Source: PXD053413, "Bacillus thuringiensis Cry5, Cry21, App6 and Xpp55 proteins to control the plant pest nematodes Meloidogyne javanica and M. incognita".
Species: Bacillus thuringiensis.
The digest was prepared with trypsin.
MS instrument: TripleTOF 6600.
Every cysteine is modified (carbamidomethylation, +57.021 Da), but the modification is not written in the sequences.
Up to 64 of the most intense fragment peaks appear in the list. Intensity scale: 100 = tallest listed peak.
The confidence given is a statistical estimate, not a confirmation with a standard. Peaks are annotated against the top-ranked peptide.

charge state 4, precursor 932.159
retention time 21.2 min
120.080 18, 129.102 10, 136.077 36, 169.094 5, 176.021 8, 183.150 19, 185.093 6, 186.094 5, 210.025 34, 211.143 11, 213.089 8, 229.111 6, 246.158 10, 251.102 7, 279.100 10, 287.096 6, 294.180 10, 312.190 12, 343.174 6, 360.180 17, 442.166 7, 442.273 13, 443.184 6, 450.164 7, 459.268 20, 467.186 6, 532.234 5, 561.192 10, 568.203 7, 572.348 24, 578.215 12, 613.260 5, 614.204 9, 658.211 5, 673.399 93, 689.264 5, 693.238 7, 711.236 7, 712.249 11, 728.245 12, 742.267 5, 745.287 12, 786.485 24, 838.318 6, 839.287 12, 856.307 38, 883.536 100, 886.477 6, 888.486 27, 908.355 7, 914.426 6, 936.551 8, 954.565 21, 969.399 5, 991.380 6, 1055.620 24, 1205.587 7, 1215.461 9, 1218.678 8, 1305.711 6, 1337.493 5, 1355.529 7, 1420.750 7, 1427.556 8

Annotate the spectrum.
y2 +AR: 246.158
y4 +VN: 459.268
y5 +L: 572.348
y6 +T: 673.399
y7 +I: 786.485
y8 +P: 883.536
y8^2: 442.273
y9 +A: 954.565
y10 +T: 1055.620
y11 +Y: 1218.678
y12 +S: 1305.711
y21^2: 1205.587
b2 +YD: 279.100
b3 +Y: 442.166
b5 +GD: 614.204
b6 +N: 728.245
b7 +Q: 856.307
b10 +PDF: 1215.461
y3-17: 343.174
y9-18: 936.551
b6-17: 711.236
b7-17: 839.287
a2: 251.102
internal PI-28: 183.150
internal PI: 211.143
internal GDN: 287.096
internal PIT-18: 294.180
internal PIT: 312.190
internal YGDN: 450.164
immonium F: 120.080
immonium Y: 136.077

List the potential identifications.
YDYGDNQPDFTTSNNNYCHNSYTAPITLVNAR
ID confidence: secure

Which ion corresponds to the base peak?
m/z 883.536 corresponds to y8, i.e. the last 8 residues (PITLVNAR), charge 1+.